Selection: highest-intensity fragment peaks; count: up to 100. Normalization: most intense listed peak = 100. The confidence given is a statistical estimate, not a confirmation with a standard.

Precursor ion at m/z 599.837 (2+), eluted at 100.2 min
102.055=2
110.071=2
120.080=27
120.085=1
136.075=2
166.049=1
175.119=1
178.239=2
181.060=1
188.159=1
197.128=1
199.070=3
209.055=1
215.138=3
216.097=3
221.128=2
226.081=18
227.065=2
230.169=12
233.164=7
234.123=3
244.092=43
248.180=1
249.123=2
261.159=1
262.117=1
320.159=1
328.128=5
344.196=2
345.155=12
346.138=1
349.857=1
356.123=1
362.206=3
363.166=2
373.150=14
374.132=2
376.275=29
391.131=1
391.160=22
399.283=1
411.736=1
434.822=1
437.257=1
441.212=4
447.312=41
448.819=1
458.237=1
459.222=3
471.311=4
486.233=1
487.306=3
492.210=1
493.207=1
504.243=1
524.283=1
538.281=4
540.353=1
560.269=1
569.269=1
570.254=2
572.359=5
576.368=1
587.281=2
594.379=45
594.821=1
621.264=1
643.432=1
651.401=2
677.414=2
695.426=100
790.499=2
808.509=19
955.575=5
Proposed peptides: {"ENFITFAK(tmt)": 0.99}
PTMs: a TMT 6/10/11-plex tag on K8; Formula: C54[13C]4H88N11[15N]O15; Monoisotopic mass: 1197.6597 Da; Residues the ladder does not order: E1-N2
Peak assignments: 102.055: a1+; 120.080: imm(F); 197.128: IT-H2O internal; 215.138: IT internal; 216.097: a2+; 221.128: TF-CO internal; 226.081: b2-H2O+; 227.065: b2-NH3+; 230.169: intact tag; 233.164: FI-CO internal; 234.123: NF-CO internal; 244.092: b2+; 249.123: TF internal; 261.159: FI internal; 262.117: NF internal; 320.159: TFA internal; 344.196: FIT-H2O internal; 362.206: FIT internal; 363.166: a3+; 373.150: b3-H2O+; 374.132: b3-NH3+; 376.275: y1+; 391.160: b3+; 447.312: y2+; 486.233: b4-H2O+; 504.243: b4+; 576.368: y3-H2O+; 587.281: b5-H2O+; 594.379: y3+; 677.414: y4-H2O+; 695.426: y4+; 790.499: y5-H2O+; 808.509: y5+; 955.575: y6+

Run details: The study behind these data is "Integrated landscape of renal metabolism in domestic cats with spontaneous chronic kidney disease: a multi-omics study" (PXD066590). Species: Felis catus. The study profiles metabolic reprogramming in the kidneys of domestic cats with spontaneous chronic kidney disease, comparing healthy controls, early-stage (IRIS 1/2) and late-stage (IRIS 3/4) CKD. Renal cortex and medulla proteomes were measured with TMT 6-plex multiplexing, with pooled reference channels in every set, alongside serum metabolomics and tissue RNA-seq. Recorded for this sample: material: kidney cortex. Digestion protease: trypsin. The measurements were made on Orbitrap Fusion Lumos.